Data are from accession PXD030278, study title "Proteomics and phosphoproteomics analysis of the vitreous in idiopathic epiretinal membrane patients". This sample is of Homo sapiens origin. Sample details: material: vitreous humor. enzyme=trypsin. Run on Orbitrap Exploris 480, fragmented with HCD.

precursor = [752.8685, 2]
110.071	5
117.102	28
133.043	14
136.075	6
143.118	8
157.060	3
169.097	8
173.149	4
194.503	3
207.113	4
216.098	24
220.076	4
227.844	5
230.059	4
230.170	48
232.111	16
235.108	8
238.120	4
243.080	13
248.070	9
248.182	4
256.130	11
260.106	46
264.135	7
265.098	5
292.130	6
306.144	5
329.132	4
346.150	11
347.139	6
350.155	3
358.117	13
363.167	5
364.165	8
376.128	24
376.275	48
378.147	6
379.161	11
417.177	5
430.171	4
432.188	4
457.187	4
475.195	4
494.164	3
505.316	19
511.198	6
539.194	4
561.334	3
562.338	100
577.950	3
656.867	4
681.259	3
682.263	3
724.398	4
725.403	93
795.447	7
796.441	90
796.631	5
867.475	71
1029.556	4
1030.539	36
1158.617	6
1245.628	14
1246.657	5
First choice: VC[Carbamidomethyl]SQYAAYGEK[TMT6plex] (confident, 99%)
Modified residues: carbamidomethylation on C2 and a TMT 6/10/11-plex tag on K11; Formula: C63[13C]4H102N15[15N]O21S; Mass error: -0.4 ppm; Bond coverage: 9 of 10; Measured neutral mass: 1503.722 Da
Interpreted peaks:
| m/z | ion |
|---|---|
| 133.04 | imm. C(cam) |
| 136.08 | imm. Y |
| 207.11 | internal YA-CO |
| 216.10 | internal SQ |
| 220.08 | internal C[Carbamidomethyl]S-CO |
| 230.06 | internal C[Carbamidomethyl]S-H2O |
| 230.17 | cleaved tag |
| 232.11 | a2 |
| 235.11 | internal YA |
| 248.07 | internal C[Carbamidomethyl]S |
| 260.11 | b2 |
| 264.14 | internal QY-CO |
| 292.13 | internal QY |
| 306.14 | internal YAA |
| 347.14 | b3 |
| 358.12 | internal C[Carbamidomethyl]SQ-H2O |
| 363.17 | internal QYA |
| 376.13 | internal C[Carbamidomethyl]SQ |
| 376.28 | y1 |
| 379.16 | internal SQY |
| 457.19 | b4-H2O |
| 475.20 | b4 |
| 505.32 | y2 |
| 539.19 | internal C[Carbamidomethyl]SQY |
| 562.34 | y3 |
| 725.40 | y4 |
| 796.44 | y5 |
| 867.48 | y6 |
| 1030.54 | y7 |
| 1245.63 | y9 |